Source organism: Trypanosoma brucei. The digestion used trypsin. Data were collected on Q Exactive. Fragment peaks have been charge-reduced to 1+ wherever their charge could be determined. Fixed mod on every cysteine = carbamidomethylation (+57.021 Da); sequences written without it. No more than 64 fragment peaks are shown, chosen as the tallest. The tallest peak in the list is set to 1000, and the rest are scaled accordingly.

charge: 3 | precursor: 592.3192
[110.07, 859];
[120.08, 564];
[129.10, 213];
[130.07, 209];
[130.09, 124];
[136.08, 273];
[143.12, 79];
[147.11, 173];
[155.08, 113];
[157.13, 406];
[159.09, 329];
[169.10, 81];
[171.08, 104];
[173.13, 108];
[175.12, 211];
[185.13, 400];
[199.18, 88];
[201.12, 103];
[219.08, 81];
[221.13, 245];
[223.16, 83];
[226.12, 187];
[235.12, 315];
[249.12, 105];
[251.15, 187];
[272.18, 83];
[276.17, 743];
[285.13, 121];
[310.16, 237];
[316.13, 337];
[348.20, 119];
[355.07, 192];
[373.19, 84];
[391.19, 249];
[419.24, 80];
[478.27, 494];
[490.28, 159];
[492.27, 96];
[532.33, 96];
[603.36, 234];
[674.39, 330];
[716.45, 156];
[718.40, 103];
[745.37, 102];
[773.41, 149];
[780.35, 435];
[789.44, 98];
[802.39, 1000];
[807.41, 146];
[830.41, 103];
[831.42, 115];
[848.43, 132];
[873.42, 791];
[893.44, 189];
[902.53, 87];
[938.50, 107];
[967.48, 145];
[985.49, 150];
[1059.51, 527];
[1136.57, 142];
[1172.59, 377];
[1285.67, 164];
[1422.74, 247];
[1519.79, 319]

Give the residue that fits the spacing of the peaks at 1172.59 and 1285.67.
The distance between the peaks is 113.08, which fits the residue mass of leucine or isoleucine (L/I), 113.08.

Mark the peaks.
Imm-H 110.07, a2+ 157.13, Imm-W 159.09, int. AP 169.10, y1+ 175.12, b2+ 185.13, int. HL-CO 223.16, int. PH 235.12, int. HL 251.15, y2+ 276.17, int. PHL 348.20, y4++ 373.19, y3+ 391.19, int. APHL 419.24, b5+ 490.28, b6+ 603.36, b7+ 716.45, int. PHLLWA 718.40, y4+ 745.37, y5+ 802.39, y6+ 873.42, b8+ 902.53, y7+ 1059.51, y8+ 1172.59, y9+ 1285.67, y10+ 1422.74, y11+ 1519.79

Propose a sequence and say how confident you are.
* LAAPHLLWAGK(bio)DTR: 0.90